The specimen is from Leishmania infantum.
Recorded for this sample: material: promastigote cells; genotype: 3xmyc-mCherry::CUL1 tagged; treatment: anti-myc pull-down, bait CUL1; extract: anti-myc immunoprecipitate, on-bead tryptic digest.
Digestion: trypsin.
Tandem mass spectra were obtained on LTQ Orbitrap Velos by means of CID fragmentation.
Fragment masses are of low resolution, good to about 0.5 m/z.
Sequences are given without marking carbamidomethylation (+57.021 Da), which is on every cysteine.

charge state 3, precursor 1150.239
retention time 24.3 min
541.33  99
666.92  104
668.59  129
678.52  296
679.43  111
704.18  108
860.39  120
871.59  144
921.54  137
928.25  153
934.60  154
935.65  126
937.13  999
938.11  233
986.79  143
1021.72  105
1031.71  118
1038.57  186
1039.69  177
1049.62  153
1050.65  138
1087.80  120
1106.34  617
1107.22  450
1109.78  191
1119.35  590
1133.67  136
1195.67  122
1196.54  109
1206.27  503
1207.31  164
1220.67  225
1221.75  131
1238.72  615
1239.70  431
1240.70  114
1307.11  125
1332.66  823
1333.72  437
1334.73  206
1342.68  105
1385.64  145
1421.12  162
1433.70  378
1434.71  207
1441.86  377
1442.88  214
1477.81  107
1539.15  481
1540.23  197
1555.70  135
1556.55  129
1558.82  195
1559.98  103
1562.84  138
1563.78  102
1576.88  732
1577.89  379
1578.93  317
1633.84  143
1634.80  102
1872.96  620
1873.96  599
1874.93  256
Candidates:
#1 LPEPTAASATVAEPAAVPAAAETPADDAGQPHAPEK | very likely, 90%
Modified residues: none
Elemental formula: C149H234N40O54
Explained intensity: 67%
Bond coverage: 16 of 35
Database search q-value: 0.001
Protein: Splicing_factor_ptsr1-like_protein (LINF_070014900, A0A6L0WKV8)
Taxon: Leishmania infantum
Neutral mass: 3447.695 Da
Assignments:
- y6, 678.52
- y9 +AGQ, 934.60
- y10 +D, 1049.62
- y13 +PAD, 1332.66
- y13^2+, 666.92
- y14 +T, 1433.70
- y15 +E, 1562.84
- y16 +A, 1633.84
- y19 +PAA, 1872.96
- y19^2+, 937.13
- y20^2+ +V, 986.79
- y23^2+ +PAA, 1106.34
- y25^2+ +AE, 1206.27
- y30^2+, 1421.12
- y33^2+ +PTA, 1555.70
- b11, 1038.57
- b12 +A, 1109.78
- b13 +E, 1238.72
- b14^2+ +P, 668.59
- b16 +AA, 1477.81
- b17 +V, 1576.88
- b33^2+, 1539.15
- b10-H2O, 921.54
- b13-H2O, 1220.67
- b17-H2O, 1558.82
- y6 isotope, 679.43
- b13-H2O isotope, 1221.75
- b13 isotope, 1239.70
- y13 isotope, 1333.72
- y14 isotope, 1434.71
- b17-H2O isotope, 1559.98
- y15 isotope, 1563.78
- b17 isotope, 1577.89
- y16 isotope, 1634.80
- y19 isotope, 1873.96